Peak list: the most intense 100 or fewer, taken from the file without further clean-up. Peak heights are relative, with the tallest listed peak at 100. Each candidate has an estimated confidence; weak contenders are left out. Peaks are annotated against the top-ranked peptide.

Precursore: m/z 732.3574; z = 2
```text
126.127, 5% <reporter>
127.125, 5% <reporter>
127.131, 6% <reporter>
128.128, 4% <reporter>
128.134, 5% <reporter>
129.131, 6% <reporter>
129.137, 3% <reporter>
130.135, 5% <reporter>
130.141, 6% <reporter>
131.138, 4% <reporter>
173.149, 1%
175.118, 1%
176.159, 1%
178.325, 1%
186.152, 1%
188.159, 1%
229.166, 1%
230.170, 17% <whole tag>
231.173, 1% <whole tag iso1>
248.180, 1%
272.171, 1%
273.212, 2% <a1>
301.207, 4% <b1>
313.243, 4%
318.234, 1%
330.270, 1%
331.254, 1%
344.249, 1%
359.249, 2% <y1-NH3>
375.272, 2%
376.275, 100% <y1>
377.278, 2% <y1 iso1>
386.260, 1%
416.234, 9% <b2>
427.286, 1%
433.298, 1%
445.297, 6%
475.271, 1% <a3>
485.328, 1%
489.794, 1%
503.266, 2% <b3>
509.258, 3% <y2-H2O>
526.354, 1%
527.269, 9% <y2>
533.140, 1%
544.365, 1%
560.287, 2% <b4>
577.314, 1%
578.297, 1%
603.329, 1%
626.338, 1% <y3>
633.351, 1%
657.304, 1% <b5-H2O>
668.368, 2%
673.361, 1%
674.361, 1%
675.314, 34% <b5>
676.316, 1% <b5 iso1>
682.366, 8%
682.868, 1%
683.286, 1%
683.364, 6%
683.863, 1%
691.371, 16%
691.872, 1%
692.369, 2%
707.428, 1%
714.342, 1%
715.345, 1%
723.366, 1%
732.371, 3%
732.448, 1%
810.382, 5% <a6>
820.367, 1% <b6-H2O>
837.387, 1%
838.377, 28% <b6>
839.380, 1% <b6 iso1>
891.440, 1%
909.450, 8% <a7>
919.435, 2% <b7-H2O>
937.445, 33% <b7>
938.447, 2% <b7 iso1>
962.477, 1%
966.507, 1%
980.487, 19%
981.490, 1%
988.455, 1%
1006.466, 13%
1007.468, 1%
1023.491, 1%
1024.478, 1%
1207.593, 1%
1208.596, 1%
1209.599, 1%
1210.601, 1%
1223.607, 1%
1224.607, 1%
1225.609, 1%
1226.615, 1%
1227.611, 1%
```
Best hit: [TMT6plex]-ADSGDYVC[Trioxidation]K[TMT6plex]
Confidence: 90%
Chemical formula: C55[13C]8H100N12[15N]2O23S | Calculated mass: 1462.7016 Da | Order not fixed by the main ion series: none

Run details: In terms of species, the sample is from Mus musculus. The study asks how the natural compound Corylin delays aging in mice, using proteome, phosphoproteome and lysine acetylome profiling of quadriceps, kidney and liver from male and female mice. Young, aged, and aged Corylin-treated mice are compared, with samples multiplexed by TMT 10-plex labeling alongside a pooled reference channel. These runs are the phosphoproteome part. Sample details: strain: C57BL/6J; material: quadriceps muscle; extract: TiO2 phosphopeptide enrichment (acetyl-lysine flow-through); sex: female; mixed groups: young, aged, aged + Corylin, pooled reference. The digestion used trypsin. Instrument: Orbitrap Fusion Lumos.